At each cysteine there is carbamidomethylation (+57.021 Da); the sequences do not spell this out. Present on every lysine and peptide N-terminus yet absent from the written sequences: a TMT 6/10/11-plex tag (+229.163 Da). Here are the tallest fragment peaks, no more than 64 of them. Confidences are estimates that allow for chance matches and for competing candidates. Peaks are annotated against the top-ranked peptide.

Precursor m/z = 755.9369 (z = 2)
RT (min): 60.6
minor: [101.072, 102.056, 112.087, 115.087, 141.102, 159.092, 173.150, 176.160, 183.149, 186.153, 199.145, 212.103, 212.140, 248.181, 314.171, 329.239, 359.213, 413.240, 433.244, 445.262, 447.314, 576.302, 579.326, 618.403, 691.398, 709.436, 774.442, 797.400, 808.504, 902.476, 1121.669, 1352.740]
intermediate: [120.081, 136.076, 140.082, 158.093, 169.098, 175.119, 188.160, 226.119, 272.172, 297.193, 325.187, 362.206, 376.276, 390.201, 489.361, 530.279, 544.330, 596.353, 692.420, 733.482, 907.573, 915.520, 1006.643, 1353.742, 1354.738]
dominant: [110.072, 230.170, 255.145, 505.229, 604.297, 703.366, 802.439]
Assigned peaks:
m/z 112.087: R-17 immonium
m/z 141.102: internal PA-28
m/z 158.093: y1-17
m/z 169.098: internal PA
m/z 175.119: y1
m/z 199.145: internal VV
m/z 226.119: internal PAG
m/z 230.170: tag ion
m/z 255.145: y2-17
m/z 272.172: y2
m/z 314.171: internal DVV
m/z 325.187: internal PAGV
m/z 362.206: a1
m/z 390.201: b1
m/z 413.240: internal DVVV
m/z 505.229: b2
m/z 576.302: a3
m/z 579.326: y6-17
m/z 596.353: y6
m/z 604.297: b3
m/z 703.366: b4
m/z 709.436: y7
m/z 774.442: a5
m/z 802.439: b5
m/z 808.504: y8
m/z 907.573: y9
m/z 915.520: b6
m/z 1006.643: y10
m/z 1121.669: y11
Peptide matches:
#1 CDVVVIPAGVPR, 99%
Modifications: only the fixed ones
Intensity explained: 61%
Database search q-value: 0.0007
Protein match: Malate dehydrogenase, mitochondrial (Mdh2, P08249)
Precursor neutral mass: 1509.859 Da
Order not fixed by the main ion series: P7-V10

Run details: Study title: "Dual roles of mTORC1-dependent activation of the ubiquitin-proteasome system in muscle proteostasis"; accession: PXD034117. The sample was sourced from Mus musculus. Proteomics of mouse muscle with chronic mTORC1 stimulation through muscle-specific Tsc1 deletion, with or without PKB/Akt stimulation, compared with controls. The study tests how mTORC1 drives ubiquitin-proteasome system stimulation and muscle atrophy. Sample details: material: skeletal muscle. The peptides come from proteins digested with trypsin. The instrument in this experiment was Q Exactive HF.